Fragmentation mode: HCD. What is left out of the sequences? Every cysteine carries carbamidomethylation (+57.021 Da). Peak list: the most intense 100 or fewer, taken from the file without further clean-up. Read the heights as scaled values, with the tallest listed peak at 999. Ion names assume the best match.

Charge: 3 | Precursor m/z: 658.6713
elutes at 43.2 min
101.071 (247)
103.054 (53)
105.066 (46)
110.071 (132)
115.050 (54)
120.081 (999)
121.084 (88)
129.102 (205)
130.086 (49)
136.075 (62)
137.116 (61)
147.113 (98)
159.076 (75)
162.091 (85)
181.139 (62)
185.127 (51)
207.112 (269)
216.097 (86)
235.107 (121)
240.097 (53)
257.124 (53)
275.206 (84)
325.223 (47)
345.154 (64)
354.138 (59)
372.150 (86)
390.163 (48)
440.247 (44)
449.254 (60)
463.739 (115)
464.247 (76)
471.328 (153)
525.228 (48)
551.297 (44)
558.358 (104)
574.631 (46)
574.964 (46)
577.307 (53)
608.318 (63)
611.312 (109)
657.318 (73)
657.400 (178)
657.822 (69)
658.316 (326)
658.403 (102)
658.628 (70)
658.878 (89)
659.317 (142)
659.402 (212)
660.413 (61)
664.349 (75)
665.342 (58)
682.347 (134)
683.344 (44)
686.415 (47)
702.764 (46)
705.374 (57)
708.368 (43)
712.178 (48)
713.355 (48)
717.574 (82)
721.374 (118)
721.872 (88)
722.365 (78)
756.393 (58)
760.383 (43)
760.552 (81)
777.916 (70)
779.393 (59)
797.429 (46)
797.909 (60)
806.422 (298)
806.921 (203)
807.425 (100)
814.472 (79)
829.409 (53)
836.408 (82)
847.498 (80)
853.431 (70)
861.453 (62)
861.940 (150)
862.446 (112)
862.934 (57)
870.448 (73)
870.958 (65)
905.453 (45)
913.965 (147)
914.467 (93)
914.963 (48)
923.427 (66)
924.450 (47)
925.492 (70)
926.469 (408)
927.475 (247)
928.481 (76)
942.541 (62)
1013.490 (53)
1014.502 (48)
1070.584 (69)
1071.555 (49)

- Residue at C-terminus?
  Lysine [K].

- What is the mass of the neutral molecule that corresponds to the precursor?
  1972.992 Da. Working: subtract the proton mass 1.00728 from the m/z, then multiply by 3.

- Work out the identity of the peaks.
  y1 +K	147.113
y2 +K	275.206
y4 +PV	471.328
y5 +S	558.358
y6 +Q	686.415
y7 +Q	814.472
y8 +Q	942.541
y9 +Q	1070.584
y11^2 +EQ	664.349
y12^2 +N	721.374
y13^2 +L	777.916
y14^2 +G	806.422
y15^2 +Q	870.448
y16^2 +S	913.965
b2 +FS	235.107
y1-H2O	129.102
y1-NH3	130.086
y8-NH3	925.492
y14-H2O^2	797.429
y14-NH3^2	797.909
y15-H2O^2	861.453
y15-NH3^2	861.940
b3-H2O	345.154
b16-H2O^2	905.453
a2	207.112
int SQ	216.097
int QQ	257.124
int PVK	325.223
int NEQ-H2O	354.138
int NEQ	372.150
Q immonium	101.071
F immonium	120.081
F immonium M+1	121.084
y12^2 M+1	721.872
y14^2 M+1	806.921
y14^2 M+2	807.425
y15-NH3^2 M+1	862.446
y16^2 M+1	914.467
y16^2 M+2	914.963

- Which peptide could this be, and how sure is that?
  FSQGLNEQQQQQSPVKK - near certain, 99%

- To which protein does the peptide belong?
  Uncharacterized protein C8orf88 (C8orf88, P0DMB2), residues 58 to 74.